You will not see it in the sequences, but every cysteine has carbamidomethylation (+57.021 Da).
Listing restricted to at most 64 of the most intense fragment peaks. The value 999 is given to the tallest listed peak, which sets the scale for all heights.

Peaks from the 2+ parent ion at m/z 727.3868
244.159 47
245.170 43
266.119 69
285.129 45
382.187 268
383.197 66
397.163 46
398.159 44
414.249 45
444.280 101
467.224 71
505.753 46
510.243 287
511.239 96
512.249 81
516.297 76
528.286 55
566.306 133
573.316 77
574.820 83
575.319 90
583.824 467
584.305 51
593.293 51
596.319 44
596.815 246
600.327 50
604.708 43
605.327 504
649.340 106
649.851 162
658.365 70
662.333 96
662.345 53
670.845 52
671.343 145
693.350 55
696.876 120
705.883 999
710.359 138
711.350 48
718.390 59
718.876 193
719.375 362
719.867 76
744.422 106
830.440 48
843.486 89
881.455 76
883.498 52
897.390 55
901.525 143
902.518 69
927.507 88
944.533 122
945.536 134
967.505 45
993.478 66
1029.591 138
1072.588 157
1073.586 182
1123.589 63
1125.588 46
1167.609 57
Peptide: IMHQTVK[Carbamyl]ELSPK (confidence 90%)
Modifications: carbamylation on K7; Precursor error: -11.6 ppm; Intensity explained: 39%; Bonds covered: 9 of 11; Neutral mass: 1452.759 Da
Labelled peaks: 382.187 [b3] | 397.163 [internal-MHQ] | 444.280 [y4] | 505.753 [b8++] | 510.243 [b4] | 528.286 [y9-NH3++] | 573.316 [y5] | 596.319 [y10-H2O++] | 605.327 [y10++] | 662.333 [y11-NH3++] | 670.845 [y11++] | 710.359 [b6] | 718.390 [p-H2O++] | 718.876 [p-NH3++] | 744.422 [y6] | 843.486 [y7] | 881.455 [b7] | 927.507 [y8-NH3] | 944.533 [y8] | 945.536 [y8 iso1] | 993.478 [b8-NH3] | 1072.588 [y9] | 1073.586 [y9 iso1] | 1123.589 [b9]

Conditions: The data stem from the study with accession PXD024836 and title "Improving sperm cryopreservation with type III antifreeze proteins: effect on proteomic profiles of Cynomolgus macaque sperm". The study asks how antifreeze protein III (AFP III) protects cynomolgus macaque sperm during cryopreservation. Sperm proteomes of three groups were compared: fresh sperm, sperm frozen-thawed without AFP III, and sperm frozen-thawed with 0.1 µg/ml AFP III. Sample details: organism: Macaca fascicularis; material: sperm. Digestion of the proteins employed trypsin. Measured on timsTOF Pro.